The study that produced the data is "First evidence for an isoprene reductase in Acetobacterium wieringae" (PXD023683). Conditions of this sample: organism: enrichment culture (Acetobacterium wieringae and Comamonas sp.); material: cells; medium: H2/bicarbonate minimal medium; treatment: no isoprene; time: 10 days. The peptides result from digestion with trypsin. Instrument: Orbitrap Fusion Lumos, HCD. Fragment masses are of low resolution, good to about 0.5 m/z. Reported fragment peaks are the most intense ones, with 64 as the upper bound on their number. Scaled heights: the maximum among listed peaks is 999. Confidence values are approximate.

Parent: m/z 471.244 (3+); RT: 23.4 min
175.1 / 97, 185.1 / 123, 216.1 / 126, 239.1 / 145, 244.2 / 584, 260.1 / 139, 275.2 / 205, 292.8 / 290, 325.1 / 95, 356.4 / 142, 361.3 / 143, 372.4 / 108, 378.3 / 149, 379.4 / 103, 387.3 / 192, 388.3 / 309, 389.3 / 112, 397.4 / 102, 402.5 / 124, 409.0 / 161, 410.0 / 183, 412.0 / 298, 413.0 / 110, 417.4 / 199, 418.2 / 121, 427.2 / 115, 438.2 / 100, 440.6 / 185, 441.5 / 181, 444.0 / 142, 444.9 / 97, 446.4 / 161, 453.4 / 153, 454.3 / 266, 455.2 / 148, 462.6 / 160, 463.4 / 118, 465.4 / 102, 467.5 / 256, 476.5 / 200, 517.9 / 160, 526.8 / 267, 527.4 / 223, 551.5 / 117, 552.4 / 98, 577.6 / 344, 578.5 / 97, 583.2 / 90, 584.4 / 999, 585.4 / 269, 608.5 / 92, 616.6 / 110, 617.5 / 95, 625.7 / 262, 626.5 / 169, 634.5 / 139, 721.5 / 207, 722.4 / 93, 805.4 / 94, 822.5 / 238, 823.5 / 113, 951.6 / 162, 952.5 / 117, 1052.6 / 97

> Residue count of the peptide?
14 residues long.

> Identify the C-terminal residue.
It is lysine (K).

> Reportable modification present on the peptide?
No modification to report.

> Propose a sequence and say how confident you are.
GSNTTETHPVIGAK
Probability correct: 0.99

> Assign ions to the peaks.
584.4 y6, 244.2 y5(2+), 577.6 y11(2+), 388.3 y4, 412.0 y8(2+), 292.8 y6(2+), 585.4 y6 M+1, 526.8 y10(2+), 822.5 y8, 721.5 y7, 275.2 y3, 476.5 y9(2+), 951.6 y9, 361.3 y7(2+), 634.5 y12(2+), 463.4 b9(2+), 952.5 y9 M+1, 823.5 y8 M+1, 389.3 y4 M+1, 465.4 p-H2O(3+), 1052.6 y10, 722.4 y7 M+1

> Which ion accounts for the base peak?
The ion at m/z 584.4 is y6, corresponding to the last 6 residues (PVIGAK), charge 1+.

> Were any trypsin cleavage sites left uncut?
Count: 0.

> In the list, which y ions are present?
y3, y4, y5, y6, y7, y8, y9, y10, y11 and y12.

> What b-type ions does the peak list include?
b9.